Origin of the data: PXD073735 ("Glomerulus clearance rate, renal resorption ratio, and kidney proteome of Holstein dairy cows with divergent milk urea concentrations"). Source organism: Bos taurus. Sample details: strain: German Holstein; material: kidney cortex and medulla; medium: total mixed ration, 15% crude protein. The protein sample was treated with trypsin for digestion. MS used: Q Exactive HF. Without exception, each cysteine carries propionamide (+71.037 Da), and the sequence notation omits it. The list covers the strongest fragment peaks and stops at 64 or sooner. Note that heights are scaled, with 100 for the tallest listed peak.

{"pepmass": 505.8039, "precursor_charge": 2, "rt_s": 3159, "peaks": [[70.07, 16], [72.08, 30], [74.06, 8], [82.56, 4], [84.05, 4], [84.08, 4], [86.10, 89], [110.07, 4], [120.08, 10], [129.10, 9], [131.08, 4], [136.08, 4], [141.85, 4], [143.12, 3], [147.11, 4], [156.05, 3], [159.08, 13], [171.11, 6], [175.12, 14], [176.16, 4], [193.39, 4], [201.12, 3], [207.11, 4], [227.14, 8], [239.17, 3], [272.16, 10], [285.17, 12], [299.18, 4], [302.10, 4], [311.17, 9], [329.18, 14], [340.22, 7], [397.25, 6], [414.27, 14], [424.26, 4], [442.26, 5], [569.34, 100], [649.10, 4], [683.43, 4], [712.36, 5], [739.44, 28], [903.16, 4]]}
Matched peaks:
m/z 175.12: y1
m/z 569.34: y5
m/z 285.17: y5++
m/z 159.08: b2
m/z 272.16: b3
m/z 329.18: b4
m/z 442.26: b5
m/z 739.44: b8
m/z 311.17: b4-H2O
m/z 424.26: b5-H2O
m/z 74.06: a1
m/z 131.08: a2
m/z 414.27: a5
m/z 171.11: int GL
m/z 201.12: int LS
m/z 70.07: Imm-P
m/z 86.10: Imm-L/I
Peptide matches:
* TGLGLPLSPR (confident, 99%)
Mods: none
Chemical formula: C45H79N13O13
Measured neutral mass: 1009.593 Da